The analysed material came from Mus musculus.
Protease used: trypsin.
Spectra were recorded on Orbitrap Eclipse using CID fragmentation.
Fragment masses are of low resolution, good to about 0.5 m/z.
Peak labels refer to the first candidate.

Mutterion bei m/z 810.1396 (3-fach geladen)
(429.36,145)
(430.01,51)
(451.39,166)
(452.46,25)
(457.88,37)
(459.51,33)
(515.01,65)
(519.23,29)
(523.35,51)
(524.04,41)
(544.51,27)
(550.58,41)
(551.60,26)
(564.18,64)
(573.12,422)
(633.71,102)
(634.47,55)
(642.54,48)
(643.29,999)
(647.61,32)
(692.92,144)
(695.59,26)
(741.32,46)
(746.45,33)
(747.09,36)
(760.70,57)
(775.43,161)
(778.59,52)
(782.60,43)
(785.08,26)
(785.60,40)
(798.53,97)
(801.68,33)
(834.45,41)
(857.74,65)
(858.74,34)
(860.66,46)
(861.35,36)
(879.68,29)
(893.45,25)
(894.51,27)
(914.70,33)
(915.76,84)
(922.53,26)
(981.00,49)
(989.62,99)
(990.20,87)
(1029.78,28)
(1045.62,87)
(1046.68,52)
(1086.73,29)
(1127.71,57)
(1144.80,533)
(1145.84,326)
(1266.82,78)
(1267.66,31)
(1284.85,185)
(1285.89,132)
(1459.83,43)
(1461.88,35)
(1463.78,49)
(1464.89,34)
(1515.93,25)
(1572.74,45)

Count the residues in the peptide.
It contains 18 residues.

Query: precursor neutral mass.
2427.397 Da. Working: subtract the proton mass 1.00728 from the m/z, then multiply by 3.

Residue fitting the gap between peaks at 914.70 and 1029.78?
Between the peaks lies a gap of 115.08, matching aspartate (D), for which the residue mass is 115.03.

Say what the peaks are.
{"429.36": "y5++", "451.39": "y1", "452.46": "y1 M+1", "457.88": "y6++", "550.58": "y2", "573.12": "b8++", "633.71": "b3 or y10-H2O++", "643.29": "y10++", "746.45": "b4", "760.70": "y4", "785.08": "y13++", "857.74": "y5", "858.74": "y5 M+1", "860.66": "b5", "914.70": "y6", "989.62": "b17++", "1029.78": "y7", "1045.62": "b7", "1046.68": "b7 M+1", "1086.73": "y8", "1127.71": "b8-NH3", "1144.80": "b8", "1145.84": "b8 M+1", "1266.82": "y10-H2O", "1267.66": "y10-H2O M+1", "1284.85": "y10", "1285.89": "y10 M+1"}

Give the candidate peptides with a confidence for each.
[TMTpro]-TLNINGQVPTGDGPPLVK[TMTpro]
Posterior probability: 99%

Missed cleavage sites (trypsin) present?
The peptide contains none.

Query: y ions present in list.
y1, y2, y4, y5, y6, y7, y8, y10 and y13.

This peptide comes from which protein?
Protein 4.1 (Epb41, P48193), residues 710 to 727.

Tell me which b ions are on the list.
b4, b5, b7, b8 and b17.